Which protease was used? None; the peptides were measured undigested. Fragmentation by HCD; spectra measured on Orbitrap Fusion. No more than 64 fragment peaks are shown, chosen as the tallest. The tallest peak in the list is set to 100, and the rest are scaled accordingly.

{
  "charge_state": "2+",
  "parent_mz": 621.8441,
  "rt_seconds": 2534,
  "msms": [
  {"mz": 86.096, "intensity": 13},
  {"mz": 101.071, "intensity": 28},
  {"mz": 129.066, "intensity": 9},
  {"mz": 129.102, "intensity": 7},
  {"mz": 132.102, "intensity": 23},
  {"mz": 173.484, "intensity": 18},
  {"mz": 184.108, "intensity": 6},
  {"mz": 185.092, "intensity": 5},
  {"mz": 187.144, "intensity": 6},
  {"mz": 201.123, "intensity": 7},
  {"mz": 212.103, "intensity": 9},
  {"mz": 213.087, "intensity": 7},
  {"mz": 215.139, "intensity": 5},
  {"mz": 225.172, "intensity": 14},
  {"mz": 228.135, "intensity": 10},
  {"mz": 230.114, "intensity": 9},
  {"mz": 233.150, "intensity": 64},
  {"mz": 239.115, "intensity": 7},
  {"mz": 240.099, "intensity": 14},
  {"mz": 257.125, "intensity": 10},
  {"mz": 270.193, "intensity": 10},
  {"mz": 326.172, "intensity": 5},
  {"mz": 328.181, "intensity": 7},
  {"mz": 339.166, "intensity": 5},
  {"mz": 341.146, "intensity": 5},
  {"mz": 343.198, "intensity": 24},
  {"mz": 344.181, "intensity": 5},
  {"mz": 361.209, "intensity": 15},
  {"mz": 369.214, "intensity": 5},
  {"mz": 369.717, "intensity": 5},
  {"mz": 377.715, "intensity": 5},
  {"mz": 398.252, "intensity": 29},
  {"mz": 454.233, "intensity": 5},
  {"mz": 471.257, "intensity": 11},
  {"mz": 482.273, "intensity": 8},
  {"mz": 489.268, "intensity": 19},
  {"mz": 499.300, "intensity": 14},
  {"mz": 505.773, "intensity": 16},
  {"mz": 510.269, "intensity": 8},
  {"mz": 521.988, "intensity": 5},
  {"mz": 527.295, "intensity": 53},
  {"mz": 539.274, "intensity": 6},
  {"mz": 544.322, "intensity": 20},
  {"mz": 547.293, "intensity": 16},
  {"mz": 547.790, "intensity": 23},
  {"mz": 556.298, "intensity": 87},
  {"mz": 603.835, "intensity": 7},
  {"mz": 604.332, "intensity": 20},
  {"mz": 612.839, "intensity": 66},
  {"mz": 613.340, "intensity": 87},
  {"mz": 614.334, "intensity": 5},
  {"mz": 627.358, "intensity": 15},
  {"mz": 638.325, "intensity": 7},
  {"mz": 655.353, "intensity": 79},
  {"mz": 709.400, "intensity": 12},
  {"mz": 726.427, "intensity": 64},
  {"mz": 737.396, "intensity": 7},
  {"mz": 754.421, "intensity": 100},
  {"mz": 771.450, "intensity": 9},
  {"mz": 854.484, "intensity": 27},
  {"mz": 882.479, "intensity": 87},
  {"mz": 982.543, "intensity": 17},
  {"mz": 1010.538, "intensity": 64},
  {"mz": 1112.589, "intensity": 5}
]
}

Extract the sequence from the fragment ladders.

Precursor record: m/z 621.8441 | charge 2+ | neutral mass 1241.674 Da.

y series, C-terminal residue first, counted from water plus a proton (19.018):
y1 132.102: +113.084 = L/I
y2 233.150: +101.048 = T
y3 361.209: +128.059 = Q
y4 489.268: +128.059 = Q
From the final y ion to the full peptide (MH+): 753.41 = residues left unassigned

The b ions, taken from the N-terminus, build up from a proton (1.007):
b2 270.193: +269.186 = tentatively L/I + R, order unknown
b3 398.252: +128.059 = Q
b4 527.295: +129.043 = E
b5 655.353: +128.058 = Q
b6 754.421: +99.068 = V
b7 882.479: +128.058 = Q
b8 1010.538: +128.059 = Q
What remains between the final b ion and the whole peptide (MH+, less water)? 214.13 = tentatively L/I + T, order unknown

From these steps alone: [gap 269.186]QEQVQQTL. Read L as L or I.

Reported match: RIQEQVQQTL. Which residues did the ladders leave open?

269.186 = RI (calculated 269.185)
The whole peptide comes to 1241.673 Da, against 1241.674 measured.

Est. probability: 0.99
Identified fragments:
86.096: imm. L/I
101.071: imm. Q
132.102: y1
212.103: int. QT-H2O
215.139: y2-H2O
228.135: int. QV
230.114: int. QT
233.150: y2
257.125: int. QQ
270.193: b2
328.181: b5²⁺
343.198: y3-H2O
344.181: y3-NH3
361.209: y3
377.715: b6²⁺
398.252: b3
471.257: y4-H2O
489.268: y4
499.300: a4
505.773: b8²⁺
510.269: b4-NH3
527.295: b4
547.293: b9-H2O²⁺
556.298: b9²⁺
612.839: precursor-H2O²⁺
613.340: precursor-H2O²⁺ M+1
627.358: a5
638.325: b5-NH3
655.353: b5
726.427: a6
737.396: b6-NH3
754.421: b6
854.484: a7
882.479: b7
982.543: a8
1010.538: b8